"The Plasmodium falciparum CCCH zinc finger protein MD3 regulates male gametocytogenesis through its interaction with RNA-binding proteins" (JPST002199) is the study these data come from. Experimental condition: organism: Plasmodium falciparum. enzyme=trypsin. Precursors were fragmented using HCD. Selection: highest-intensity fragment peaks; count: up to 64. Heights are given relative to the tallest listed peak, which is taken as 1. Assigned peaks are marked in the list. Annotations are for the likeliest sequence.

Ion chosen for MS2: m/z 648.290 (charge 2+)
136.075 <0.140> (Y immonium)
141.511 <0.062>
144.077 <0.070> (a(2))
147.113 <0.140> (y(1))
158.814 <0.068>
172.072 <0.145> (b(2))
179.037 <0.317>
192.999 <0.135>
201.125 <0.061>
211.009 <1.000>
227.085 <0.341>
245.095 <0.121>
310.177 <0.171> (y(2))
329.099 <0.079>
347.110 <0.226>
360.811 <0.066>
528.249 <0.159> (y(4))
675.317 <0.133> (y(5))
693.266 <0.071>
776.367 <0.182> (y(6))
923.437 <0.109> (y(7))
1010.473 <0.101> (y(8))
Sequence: NGNSFTFSMYK
Estimated confidence: confident
Also possible: n/a
Elemental formula: C58H82N14O18S
Theoretical neutral mass: 1294.5652 Da
Intensity explained: 35%
Bond coverage: 8 of 10
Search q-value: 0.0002
Measured neutral mass: 1294.565 Da
Residues whose order the peaks leave open: N1-G2, S8-M9